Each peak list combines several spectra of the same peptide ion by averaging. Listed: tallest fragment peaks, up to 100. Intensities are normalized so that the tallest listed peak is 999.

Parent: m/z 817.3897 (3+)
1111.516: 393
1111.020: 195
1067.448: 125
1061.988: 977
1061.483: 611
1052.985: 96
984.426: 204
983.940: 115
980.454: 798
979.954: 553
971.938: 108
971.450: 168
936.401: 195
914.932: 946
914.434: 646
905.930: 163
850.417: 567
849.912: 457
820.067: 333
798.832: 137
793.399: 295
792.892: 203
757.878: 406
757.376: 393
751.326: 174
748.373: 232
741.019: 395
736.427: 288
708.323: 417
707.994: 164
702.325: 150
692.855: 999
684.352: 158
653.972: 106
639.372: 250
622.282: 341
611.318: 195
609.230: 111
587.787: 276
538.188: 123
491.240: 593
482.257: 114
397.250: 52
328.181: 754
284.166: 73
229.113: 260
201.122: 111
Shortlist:
  DIVYMEN[Deamidated]AEPIN[Deamidated]GEHPEILHK (0.99)
Mods: deamidation on N7 and deamidation on N12
Chemical formula: C108H164N26O37S
Share of listed intensity explained: 68%
Bonds covered: 13 of 20
Assigned peaks:
692.855,y12++
1061.988,y18++
914.932,y16++
980.454,y17++
328.181,b3+
491.240,b4+
850.417,y15++
708.323,y18+++
757.878,y13++ M+1
757.376,y13++
1111.516,y19++
622.282,b5+
793.399,y14++ M+1
736.427,y6+
587.787,y10++
229.113,b2+
639.372,y5+
748.373,y13-H2O++
792.892,y14++
751.326,b6+
971.450,y17-H2O++
905.930,y16-H2O++
684.352,y12-NH3++
201.122,a2+
971.938,y17-NH3++
1052.985,y18-H2O++
284.166,y2+
397.250,y3+

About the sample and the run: Sampled organism(s): Zea mays. The technique used to fragment the peptides was CID.